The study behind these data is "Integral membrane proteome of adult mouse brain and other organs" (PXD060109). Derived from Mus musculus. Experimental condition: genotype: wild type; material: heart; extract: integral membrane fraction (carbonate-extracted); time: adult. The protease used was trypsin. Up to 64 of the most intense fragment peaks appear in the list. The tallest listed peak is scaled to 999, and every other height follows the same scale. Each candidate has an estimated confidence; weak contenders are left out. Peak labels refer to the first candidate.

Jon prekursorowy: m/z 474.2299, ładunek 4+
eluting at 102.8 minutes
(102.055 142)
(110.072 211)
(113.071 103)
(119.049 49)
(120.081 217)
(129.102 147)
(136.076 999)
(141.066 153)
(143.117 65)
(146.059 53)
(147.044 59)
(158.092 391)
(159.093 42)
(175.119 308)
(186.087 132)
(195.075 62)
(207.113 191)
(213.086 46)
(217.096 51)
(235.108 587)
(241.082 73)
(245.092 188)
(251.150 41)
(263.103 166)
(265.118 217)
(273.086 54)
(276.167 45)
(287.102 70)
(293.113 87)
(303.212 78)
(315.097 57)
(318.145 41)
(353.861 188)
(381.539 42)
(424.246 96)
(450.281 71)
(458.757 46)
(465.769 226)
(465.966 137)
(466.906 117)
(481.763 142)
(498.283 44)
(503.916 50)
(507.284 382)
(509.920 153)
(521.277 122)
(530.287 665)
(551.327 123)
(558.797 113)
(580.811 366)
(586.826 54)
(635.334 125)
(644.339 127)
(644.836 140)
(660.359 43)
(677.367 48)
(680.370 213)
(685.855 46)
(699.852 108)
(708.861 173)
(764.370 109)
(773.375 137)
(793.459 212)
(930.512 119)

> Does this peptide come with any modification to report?
Yes. Mods: formylation on S6.

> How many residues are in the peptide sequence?
It has 15 residues.

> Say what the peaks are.
y_1 +R at 175.12, y_2 +K at 303.21, y_3 +F at 450.28, y_4 +T at 551.33, y_4++ at 276.17, y_5 +E at 680.37, y_6 +L at 793.46, y_7 +H at 930.51, y_7++ at 465.77, y_8++ +E at 530.29, y_8+++ at 353.86, y_9++ +L at 586.83, y_10++ +S(fo) at 644.34, y_11++ +E at 708.86, y_12++ +E at 773.38, b_2 +NA at 186.09, y_8-H2O++ at 521.28, y_10-H2O++ at 635.33, y_11-H2O++ at 699.85, y_12-H2O++ at 764.37, a_2 at 158.09, int AY-CO at 207.11, int AY at 235.11, int HL at 251.15, int YE-CO at 265.12, int YE at 293.11, imm. E at 102.06, imm. H at 110.07, imm. F at 120.08, imm. Y at 136.08, y_10++ isotope at 644.84

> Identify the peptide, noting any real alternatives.
NAYEES(fo)LEHLETFKR
Estimated probability: 90%

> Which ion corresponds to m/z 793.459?
The m/z 793.459 peak is y_6, meaning the last 6 residues (LETFKR), charge 1+.